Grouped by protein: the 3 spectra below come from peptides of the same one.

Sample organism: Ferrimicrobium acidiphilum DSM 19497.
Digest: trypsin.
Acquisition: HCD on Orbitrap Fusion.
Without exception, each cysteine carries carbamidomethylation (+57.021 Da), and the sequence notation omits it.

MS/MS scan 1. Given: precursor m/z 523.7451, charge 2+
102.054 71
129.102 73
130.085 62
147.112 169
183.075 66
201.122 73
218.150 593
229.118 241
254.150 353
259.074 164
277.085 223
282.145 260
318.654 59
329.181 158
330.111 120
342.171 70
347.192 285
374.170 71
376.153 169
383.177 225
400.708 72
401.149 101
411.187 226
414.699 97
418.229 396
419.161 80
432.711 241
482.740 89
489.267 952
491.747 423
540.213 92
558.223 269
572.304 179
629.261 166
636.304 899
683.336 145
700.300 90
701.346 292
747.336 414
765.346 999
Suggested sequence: (pyro)-QAVEM(ox)AAEAK [firm]
Ion assignments: 102.054 [imm. E], 129.102 [y1-H2O], 130.085 [y1-NH3], 147.112 [y1], 183.075 [b2], 201.122 [y2-NH3], 218.150 [y2], 229.118 [internal-VE], 254.150 [a3], 259.074 [internal-EM(ox)-H2O], 277.085 [internal-EM(ox)], 282.145 [b3], 318.654 [y6++], 329.181 [y3-H2O], 347.192 [y3], 374.170 [y7-H2O++], 376.153 [internal-VEM(ox)], 383.177 [y7++], 400.708 [y8-CH4SO++], 411.187 [b4], 418.229 [y4], 419.161 [internal-EM(ox)AA], 432.711 [y8++], 489.267 [y5], 491.747 [precursor-CH4SO++], 540.213 [b5-H2O], 558.223 [b5], 572.304 [y6-CH4SO], 629.261 [b6], 636.304 [y6], 700.300 [b7], 701.346 [y7-CH4SO], 747.336 [y7-H2O], 765.346 [y7]

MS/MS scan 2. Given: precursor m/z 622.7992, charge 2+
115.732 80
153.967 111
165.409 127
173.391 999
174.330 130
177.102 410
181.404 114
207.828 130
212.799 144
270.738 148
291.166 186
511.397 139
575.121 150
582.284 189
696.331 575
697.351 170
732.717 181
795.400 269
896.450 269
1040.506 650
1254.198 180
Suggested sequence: GFGSTVNGSFSGK [firm]
Ion assignments: 177.102 [a2], 291.166 [y3], 582.284 [y6], 696.331 [y7], 795.400 [y8], 896.450 [y9], 1040.506 [y11]

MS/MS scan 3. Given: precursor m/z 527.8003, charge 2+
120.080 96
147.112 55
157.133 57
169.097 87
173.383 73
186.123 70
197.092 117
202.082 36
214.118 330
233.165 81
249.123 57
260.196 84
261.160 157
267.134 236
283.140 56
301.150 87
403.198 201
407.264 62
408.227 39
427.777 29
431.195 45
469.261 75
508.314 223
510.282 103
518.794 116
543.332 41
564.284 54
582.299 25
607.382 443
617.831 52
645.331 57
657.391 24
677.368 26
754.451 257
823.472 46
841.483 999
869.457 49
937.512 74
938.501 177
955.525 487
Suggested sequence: VNSFVTFLK [firm]
Ion assignments: 120.080 [imm. F], 147.112 [y1], 186.123 [a2], 197.092 [b2-NH3], 202.082 [internal-NS], 214.118 [b2], 233.165 [internal-FL-CO], 249.123 [internal-TF], 260.196 [y2], 261.160 [internal-FL], 283.140 [b3-H2O], 301.150 [b3], 407.264 [y3], 431.195 [b4-NH3], 469.261 [y8-H2O++], 508.314 [y4], 518.794 [precursor-H2O++], 607.382 [y5], 754.451 [y6], 823.472 [y7-H2O], 841.483 [y7], 937.512 [y8-H2O], 938.501 [y8-NH3], 955.525 [y8]

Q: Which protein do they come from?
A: Aspartate-proton symporter (yveA2, A0A0D8FWT5).

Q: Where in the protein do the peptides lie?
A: GFGSTVNGSFSGK (124-136), VNSFVTFLK (165-173), QAVEMAAEAK (228-237).

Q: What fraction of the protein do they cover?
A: 32 out of 548 residues (6%).